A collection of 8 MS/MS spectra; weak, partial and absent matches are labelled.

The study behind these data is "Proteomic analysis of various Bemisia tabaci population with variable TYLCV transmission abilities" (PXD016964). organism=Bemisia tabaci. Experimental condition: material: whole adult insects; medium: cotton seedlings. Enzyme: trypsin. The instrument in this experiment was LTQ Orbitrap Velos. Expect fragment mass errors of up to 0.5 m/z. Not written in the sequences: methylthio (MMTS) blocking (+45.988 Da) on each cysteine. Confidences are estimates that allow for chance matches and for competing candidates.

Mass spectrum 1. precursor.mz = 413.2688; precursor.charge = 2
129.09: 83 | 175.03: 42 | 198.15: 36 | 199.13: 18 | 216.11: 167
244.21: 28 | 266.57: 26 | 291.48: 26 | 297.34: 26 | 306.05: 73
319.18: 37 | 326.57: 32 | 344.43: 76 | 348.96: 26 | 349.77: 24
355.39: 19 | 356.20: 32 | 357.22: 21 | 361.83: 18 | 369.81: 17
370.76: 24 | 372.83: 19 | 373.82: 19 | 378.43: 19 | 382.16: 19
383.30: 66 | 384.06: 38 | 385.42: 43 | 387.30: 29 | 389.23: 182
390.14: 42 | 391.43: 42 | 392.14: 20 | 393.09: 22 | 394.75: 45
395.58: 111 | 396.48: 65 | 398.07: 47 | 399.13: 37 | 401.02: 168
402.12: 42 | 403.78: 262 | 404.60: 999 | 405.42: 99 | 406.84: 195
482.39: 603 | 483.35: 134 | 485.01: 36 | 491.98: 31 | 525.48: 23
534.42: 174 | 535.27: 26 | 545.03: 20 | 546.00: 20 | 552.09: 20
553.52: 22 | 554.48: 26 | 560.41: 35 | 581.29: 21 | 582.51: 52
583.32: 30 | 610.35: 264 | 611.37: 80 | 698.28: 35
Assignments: 175.03 (y1), 198.15 (b2-H2O), 216.11 (b2), 385.42 (y3), 404.60 (p-H2O²⁺), 482.39 (y4), 483.35 (y4 isotope), 610.35 (y5), 611.37 (y5 isotope)
Sequence: SKKPPIR (tentative, 60%)
Observed mass: 824.523 Da

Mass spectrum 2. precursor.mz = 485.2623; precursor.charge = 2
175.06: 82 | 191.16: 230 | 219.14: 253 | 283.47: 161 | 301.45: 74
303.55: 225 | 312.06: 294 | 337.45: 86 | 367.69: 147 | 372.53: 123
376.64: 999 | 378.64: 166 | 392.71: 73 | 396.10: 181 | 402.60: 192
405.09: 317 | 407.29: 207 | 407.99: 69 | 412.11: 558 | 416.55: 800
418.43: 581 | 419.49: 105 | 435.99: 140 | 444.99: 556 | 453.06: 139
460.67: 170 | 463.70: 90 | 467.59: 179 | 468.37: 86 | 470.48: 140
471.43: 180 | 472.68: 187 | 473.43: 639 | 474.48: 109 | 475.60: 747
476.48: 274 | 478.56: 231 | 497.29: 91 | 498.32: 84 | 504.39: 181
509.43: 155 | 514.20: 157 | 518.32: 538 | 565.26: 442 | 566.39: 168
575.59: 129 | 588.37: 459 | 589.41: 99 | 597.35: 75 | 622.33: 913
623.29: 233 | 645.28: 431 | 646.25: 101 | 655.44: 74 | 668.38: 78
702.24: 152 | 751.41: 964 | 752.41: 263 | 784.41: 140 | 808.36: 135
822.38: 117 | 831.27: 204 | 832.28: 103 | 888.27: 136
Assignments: 175.06 (y1), 191.16 (a2), 219.14 (b2), 376.64 (y6²⁺), 412.11 (y7²⁺), 416.55 (y3), 473.43 (y4), 474.48 (y4 isotope), 497.29 (b4), 588.37 (y5), 589.41 (y5 isotope), 751.41 (y6), 752.41 (y6 isotope), 822.38 (y7)
Sequence: FAYDGLKR (fairly confident, 95%)
Precursor mass error: +2.1 ppm
Cleavages seen: 6 of 7
Protein match: NADH-ubiquinone oxidoreductase 75 kDa subunit, mitochondrial (BEMITA_LOCUS10417, A0A9P0AHB5)
Protein's organism: Bemisia tabaci
Observed mass: 968.510 Da

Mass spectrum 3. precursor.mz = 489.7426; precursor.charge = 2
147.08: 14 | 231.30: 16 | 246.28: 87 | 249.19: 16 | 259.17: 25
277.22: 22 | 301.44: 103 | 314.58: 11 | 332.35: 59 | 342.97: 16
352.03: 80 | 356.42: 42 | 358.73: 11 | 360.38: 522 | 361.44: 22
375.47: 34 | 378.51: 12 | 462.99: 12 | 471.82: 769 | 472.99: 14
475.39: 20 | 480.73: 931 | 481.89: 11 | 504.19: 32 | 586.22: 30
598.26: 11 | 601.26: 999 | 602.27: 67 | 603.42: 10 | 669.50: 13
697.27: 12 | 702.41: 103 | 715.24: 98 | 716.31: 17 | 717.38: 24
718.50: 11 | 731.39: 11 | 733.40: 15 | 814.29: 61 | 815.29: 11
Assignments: 246.28 (y2), 375.47 (b4), 480.73 (p-H2O²⁺), 504.19 (b5), 586.22 (y5-H2O), 601.26 (b6-NH3), 602.27 (b6-NH3 isotope), 715.24 (b7-H2O), 717.38 (y6), 718.50 (y6 isotope), 814.29 (b8-H2O), 815.29 (b8-H2O isotope)
Sequence: SSSLENDVK (leaning, 75%)
Observed mass: 977.471 Da

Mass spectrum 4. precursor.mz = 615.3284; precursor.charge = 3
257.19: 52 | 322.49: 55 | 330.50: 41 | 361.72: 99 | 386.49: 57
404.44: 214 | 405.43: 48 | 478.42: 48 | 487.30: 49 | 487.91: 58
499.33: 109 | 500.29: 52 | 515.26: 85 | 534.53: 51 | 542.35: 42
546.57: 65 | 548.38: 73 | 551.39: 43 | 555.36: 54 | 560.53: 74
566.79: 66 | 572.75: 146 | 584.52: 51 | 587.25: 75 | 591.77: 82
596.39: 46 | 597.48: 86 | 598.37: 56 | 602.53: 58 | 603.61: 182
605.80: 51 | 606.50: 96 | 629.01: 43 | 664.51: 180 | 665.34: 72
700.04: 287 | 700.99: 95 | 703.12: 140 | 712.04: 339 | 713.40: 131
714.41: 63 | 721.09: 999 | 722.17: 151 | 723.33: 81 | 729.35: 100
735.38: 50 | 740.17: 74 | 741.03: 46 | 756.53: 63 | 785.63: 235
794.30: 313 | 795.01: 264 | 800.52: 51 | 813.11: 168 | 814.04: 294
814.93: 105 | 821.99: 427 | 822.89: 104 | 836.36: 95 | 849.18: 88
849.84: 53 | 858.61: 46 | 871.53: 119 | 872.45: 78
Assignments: 404.44 (b4), 405.43 (b4 isotope), 487.30 (y8²⁺), 555.36 (b11²⁺), 606.50 (y5), 712.04 (y13-H2O²⁺), 721.09 (y13²⁺), 729.35 (b14²⁺), 735.38 (y6), 785.63 (b15²⁺ or y14-H2O²⁺), 794.30 (y14²⁺), 836.36 (y7), 858.61 (y15²⁺), 871.53 (b9), 872.45 (b9 isotope)
Sequence: AGKFPGLLSHTESMLQK (confident, 98%)
Precursor mass error: -1.5 ppm
Cleavages seen: 8 of 16
Protein match: Ribosomal protein (BEMITA_LOCUS6983, A0A9P0ACS5)
Protein's organism: Bemisia tabaci
Observed mass: 1842.963 Da

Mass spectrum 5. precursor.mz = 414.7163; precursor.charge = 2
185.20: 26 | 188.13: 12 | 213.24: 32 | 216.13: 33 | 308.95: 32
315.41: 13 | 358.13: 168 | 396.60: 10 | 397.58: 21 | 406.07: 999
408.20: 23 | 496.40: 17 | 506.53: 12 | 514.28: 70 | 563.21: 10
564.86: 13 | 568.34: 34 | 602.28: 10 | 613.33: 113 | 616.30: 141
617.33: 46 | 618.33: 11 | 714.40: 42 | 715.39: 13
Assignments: 188.13 (a2), 216.13 (b2), 358.13 (y6²⁺), 406.07 (p-H2O²⁺), 514.28 (y4), 613.33 (y5), 714.40 (y6), 715.39 (y6 isotope)
Sequence: NTVYGFK (tentative, 40%)
Observed mass: 827.418 Da

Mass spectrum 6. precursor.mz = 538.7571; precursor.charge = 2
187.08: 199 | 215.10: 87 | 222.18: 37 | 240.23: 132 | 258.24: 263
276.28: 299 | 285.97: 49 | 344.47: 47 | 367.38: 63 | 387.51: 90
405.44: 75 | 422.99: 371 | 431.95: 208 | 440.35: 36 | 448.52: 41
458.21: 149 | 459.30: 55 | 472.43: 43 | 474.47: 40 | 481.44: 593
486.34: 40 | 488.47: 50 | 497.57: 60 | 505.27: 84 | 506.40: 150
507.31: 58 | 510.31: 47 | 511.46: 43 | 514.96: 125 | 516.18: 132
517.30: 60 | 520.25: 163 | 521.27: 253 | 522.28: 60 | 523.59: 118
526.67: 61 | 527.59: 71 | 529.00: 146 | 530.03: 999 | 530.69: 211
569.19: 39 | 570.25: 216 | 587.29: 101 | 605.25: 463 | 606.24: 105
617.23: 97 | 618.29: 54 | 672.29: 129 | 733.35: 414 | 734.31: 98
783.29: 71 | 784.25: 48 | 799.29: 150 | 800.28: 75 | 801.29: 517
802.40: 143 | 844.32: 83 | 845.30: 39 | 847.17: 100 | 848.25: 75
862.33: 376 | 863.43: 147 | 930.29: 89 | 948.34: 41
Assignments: 187.08 (a2), 215.10 (b2), 431.95 (y7²⁺), 481.44 (y8²⁺), 516.18 (y4-H2O), 517.30 (y4-H2O isotope), 530.03 (p-H2O²⁺), 587.29 (y5-H2O), 605.25 (y5), 606.24 (y5 isotope), 672.29 (b6), 733.35 (y6), 734.31 (y6 isotope), 783.29 (b7-H2O), 801.29 (b7), 802.40 (b7 isotope), 862.33 (y7), 863.43 (y7 isotope), 930.29 (b8)
Sequence: DVEKAEEEK (fairly confident, 95%)
Precursor mass error: -3.4 ppm
Cleavages seen: 7 of 8
Protein match: Alpha-endosulfine (BEMITA_LOCUS2338, A0A9P0EZU8)
Protein's organism: Bemisia tabaci
Observed mass: 1075.500 Da

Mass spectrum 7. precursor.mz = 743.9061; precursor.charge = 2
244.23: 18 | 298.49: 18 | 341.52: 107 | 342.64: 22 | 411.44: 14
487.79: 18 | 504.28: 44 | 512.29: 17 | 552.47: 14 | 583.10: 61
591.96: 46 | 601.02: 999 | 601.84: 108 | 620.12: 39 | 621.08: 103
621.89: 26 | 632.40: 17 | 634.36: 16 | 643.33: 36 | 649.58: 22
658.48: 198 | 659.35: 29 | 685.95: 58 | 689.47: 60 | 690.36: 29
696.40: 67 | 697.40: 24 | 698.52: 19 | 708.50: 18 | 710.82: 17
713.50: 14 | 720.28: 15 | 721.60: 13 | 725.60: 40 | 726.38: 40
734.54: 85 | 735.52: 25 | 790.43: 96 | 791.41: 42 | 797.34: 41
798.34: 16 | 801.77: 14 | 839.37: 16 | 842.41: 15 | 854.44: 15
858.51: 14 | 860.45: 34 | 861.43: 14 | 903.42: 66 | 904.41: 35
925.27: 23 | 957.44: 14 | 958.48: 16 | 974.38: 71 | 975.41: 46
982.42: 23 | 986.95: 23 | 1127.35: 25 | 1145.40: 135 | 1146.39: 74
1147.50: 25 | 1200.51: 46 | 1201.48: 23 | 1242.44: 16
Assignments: nothing assigned
Sequence: unassigned
Observed mass: 1485.798 Da

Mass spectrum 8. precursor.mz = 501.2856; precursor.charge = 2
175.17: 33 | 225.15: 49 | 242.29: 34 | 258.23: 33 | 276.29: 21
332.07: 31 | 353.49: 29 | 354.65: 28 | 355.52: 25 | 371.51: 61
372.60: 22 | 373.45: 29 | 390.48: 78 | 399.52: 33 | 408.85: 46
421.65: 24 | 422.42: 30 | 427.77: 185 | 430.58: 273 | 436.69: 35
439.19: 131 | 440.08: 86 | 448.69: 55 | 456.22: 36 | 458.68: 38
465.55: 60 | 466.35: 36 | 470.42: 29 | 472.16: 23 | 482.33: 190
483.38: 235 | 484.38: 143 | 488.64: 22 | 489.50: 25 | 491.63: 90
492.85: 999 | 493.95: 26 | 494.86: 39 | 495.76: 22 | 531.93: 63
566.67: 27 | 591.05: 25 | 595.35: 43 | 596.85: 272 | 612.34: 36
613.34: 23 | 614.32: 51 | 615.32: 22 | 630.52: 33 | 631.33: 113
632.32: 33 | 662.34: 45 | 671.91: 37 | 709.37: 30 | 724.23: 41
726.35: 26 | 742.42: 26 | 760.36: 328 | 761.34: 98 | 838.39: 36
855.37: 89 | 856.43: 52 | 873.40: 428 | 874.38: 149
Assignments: 225.15 (b2-NH3), 242.29 (b2), 276.29 (y2), 482.33 (b4-NH3), 595.35 (b5-NH3), 612.34 (b5), 614.32 (y5-NH3), 615.32 (y5-NH3 isotope), 631.33 (y5), 632.32 (y5 isotope), 709.37 (b6-NH3), 726.35 (b6), 742.42 (y6-H2O), 760.36 (y6), 761.34 (y6 isotope), 838.39 (b7-NH3), 855.37 (b7), 873.40 (y7), 874.38 (y7 isotope)
Sequence: KLEQINEK (fairly confident, 90%)
Precursor mass error: +1.3 ppm
Cleavages seen: 6 of 7
Protein match: Dynactin subunit 2 (BEMITA_LOCUS3487, A0A9P0F052)
Protein's organism: Bemisia tabaci
Observed mass: 1000.557 Da